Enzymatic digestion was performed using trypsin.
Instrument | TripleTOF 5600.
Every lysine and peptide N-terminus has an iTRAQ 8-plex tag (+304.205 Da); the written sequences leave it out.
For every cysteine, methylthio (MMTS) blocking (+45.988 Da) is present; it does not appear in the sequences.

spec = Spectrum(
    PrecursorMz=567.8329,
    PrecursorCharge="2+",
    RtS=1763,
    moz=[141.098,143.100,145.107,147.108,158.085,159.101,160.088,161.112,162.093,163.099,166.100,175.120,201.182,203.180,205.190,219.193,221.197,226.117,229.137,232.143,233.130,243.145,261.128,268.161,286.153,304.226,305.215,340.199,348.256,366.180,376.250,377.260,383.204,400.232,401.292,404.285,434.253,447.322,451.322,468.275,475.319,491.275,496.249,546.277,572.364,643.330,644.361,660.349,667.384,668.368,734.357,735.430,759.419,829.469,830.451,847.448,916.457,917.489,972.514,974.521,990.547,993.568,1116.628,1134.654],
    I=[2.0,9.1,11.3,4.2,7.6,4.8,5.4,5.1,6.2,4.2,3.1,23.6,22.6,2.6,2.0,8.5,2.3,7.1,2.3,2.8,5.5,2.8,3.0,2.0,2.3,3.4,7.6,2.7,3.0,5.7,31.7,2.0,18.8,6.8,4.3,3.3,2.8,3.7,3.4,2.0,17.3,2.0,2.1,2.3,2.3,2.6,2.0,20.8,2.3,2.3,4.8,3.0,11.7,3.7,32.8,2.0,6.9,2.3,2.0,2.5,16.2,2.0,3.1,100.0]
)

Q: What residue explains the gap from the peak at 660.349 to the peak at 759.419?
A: The separation is 99.070, consistent with valine (V) at residue mass 99.068.

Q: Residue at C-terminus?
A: Arginine, symbol R.

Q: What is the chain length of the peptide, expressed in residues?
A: The peptide is 7 residues long.

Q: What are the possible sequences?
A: AVPYPQR
Match probability: 95%
Also possible: none

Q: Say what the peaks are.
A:
175.120	y1
286.153	y2-NH3
305.215	cleaved tag
348.256	a1
376.250	b1
383.204	y3-NH3
400.232	y3
447.322	a2
475.319	b2
546.277	y4-NH3
572.364	b3
643.330	y5-NH3
660.349	y5
735.430	b4
759.419	y6
1134.654	p

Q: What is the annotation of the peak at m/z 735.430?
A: m/z: 735.430 | Ion: b4 | Description: the first 4 residues (AVPY), charge 1+

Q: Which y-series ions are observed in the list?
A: y1, y3, y5 and y6.

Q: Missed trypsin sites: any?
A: The peptide contains none.